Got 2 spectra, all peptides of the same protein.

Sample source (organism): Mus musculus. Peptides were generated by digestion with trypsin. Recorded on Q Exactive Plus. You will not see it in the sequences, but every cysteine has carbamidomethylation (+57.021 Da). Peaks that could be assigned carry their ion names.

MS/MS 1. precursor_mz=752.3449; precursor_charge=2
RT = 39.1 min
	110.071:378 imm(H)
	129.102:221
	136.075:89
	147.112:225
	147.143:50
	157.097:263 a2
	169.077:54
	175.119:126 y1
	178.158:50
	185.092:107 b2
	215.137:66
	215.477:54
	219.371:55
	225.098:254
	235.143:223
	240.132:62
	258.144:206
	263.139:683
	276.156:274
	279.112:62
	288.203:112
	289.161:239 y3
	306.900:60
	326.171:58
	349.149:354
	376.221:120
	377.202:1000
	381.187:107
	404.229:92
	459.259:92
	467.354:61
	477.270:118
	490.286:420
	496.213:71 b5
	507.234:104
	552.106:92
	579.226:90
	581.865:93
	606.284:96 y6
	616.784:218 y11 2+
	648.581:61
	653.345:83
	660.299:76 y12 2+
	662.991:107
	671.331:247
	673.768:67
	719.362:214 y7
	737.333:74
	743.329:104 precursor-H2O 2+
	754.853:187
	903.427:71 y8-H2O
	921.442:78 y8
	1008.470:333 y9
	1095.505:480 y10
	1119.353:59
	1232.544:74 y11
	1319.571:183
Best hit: SPSHSSW(+15.99)LSTEGGR
Certainty: high

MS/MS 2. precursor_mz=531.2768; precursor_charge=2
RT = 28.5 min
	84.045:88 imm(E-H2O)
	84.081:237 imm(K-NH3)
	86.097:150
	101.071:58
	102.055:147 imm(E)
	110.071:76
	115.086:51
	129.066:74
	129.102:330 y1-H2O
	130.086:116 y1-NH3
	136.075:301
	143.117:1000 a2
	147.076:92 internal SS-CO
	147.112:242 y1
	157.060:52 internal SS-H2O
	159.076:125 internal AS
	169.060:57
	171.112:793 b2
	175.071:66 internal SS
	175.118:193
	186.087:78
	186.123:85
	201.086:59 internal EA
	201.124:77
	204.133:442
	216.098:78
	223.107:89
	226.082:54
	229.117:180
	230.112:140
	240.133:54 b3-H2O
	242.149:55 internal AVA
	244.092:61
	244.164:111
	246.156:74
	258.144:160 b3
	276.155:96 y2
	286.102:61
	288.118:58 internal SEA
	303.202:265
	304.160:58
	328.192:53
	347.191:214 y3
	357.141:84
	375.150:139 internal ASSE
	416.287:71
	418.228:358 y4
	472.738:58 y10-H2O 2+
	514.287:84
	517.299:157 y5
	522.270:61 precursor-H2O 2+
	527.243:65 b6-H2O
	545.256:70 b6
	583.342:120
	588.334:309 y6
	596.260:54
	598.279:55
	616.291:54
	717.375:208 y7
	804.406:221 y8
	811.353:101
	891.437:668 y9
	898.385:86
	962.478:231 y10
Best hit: VASSEAVAAEK
Certainty: very high

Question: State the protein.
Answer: Rab11 family-interacting protein 5 (Rab11fip5, Q8R361).

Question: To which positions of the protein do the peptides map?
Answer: SPSHSSWLSTEGGR (278-291), VASSEAVAAEK (437-447).

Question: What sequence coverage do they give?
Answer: Covered: 25 of 645 residues = 4%.